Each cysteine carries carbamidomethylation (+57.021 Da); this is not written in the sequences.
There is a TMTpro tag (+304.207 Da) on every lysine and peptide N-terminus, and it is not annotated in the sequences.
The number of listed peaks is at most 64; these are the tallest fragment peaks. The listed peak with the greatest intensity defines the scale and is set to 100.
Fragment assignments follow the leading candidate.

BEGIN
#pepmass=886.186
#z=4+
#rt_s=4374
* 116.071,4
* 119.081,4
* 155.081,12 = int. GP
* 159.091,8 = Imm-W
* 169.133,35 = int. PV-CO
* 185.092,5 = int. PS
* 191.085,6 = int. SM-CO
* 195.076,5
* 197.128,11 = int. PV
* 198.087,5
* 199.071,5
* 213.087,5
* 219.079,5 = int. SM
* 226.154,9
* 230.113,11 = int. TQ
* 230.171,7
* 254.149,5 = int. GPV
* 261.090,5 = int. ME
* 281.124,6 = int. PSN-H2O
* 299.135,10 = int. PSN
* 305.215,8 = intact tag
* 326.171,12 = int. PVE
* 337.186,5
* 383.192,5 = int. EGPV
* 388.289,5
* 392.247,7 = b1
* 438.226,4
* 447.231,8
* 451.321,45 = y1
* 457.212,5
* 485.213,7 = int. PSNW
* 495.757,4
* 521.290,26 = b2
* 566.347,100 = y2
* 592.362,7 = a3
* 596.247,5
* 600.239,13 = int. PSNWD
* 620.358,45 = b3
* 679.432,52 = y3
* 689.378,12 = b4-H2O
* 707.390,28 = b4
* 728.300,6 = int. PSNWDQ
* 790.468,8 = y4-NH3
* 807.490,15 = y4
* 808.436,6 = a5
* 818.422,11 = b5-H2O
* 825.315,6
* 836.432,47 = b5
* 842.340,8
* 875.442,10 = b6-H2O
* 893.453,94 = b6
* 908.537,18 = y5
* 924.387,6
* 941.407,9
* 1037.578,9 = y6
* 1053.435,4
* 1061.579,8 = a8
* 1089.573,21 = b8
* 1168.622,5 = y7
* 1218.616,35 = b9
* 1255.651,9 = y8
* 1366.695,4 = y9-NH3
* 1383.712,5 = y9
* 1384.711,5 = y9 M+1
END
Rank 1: SEVSEGPVEPSNWDQNVQSMETQIDK
Certainty: 0.99
Formula: C138[13C]14H239N35[15N]4O55S
Intensity explained: 87%
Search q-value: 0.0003
Source protein: YLP motif-containing protein 1 (YLPM1, P49750)
Residues: 912-937
Organism: Homo sapiens

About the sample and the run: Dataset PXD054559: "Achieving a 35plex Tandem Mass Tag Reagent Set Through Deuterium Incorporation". The sample material stems from Homo sapiens. Sample conditions: material: cells. The protease here was trypsin. Tandem mass spectra were obtained by HCD.